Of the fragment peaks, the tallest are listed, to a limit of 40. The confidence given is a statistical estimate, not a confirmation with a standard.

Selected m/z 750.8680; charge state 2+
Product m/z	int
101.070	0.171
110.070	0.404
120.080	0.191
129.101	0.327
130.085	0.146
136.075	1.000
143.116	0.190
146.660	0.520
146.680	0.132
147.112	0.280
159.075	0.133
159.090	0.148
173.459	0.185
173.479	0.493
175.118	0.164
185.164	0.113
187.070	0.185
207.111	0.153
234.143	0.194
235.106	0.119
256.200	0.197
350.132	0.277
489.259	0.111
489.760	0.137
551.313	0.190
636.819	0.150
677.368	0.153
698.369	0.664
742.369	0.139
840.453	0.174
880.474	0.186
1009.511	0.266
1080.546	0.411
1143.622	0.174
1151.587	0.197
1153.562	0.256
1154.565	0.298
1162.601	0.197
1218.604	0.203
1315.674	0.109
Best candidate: GEYAAEDTIYQLK
Match probability: 99%
Formula: C67H101N15O24
Theoretical neutral mass: 1499.7144 Da
Error: +4.7 ppm
Matched intensity: 39%
Precursor neutral mass: 1499.721 Da
Order not fixed by the main ion series: G1-E2, D7-I9, Y10-L12
Marked peaks: 101.070 (imm. Q), 129.101 (y1-H2O), 130.085 (y1-NH3), 136.075 (imm. Y), 147.112 (y1), 159.075 (a2), 187.070 (b2), 350.132 (b3), 551.313 (y4), 880.474 (y7), 1009.511 (y8), 1080.546 (y9), 1151.587 (y10)

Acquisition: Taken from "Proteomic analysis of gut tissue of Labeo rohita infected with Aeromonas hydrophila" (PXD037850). The sample analysed here came from Labeo rohita. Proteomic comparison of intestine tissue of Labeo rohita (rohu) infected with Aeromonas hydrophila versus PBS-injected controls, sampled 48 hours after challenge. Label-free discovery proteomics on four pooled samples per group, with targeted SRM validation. Sample conditions: material: intestine tissue; treatment: vehicle (PBS injection); time: 48 hours post infection. Proteolytic enzyme: trypsin. Instrument used: Orbitrap Fusion. Fragmentation used: HCD.